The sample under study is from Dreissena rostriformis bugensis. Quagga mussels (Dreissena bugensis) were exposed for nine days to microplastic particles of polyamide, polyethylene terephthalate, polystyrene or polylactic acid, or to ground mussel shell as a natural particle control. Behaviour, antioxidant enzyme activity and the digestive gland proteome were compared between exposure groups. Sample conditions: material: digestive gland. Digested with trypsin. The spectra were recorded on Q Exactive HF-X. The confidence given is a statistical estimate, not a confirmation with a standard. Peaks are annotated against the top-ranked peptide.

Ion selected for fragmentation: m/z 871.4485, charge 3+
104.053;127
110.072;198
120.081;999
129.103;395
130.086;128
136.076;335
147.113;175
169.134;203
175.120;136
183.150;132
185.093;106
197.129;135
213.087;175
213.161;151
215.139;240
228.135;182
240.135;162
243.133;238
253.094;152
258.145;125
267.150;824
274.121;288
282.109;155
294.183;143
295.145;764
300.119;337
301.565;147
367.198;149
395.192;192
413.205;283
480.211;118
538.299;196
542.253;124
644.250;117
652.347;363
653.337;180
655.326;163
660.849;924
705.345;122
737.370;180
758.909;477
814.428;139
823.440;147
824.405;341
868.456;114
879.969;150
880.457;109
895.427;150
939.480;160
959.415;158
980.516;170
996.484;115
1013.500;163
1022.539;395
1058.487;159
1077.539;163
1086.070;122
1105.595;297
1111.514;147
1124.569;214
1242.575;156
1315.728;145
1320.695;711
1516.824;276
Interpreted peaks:
175.12 y1 +R
538.30 y4 +YLS
868.46 y7 +SKD
939.48 y8 +A
1124.57 y10 +GQ
1320.70 y12 +PV
660.85 y12^2+
1516.82 y14 +PV
758.91 y14^2+
823.44 y15^2+ +E
879.97 y16^2+ +I
1086.07 y20^2+
295.15 b2 +FF
980.52 b18^2+
814.43 y15-H2O^2+
267.15 a2
169.13 int PV-CO
185.09 int PD-CO
197.13 int PV
213.09 int PD
215.14 int IE-CO
243.13 int IE
282.11 int PDS-H2O
294.18 int PVP
300.12 int PDS
413.21 int PDSI
655.33 int PDSIIE
120.08 F immonium
136.08 Y immonium
Putative IDs:
  FFFPDSIIEPVPVGQASKDYLSR, probability 0.99
Mods: none
Calculated mass: 2611.3322 Da
Precursor error: -3.3 ppm
Explained intensity: 59%
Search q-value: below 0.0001
Protein: Nucleoside diphosphate kinase homolog 5 (DPMN_034541, A0A9D4M722)
Location: 147-169
Neutral mass: 2611.324 Da
Order not shown by the fragments: P4-I7, P10-V11, P12-V13, G14-Q15, S17-K18, Y20-S22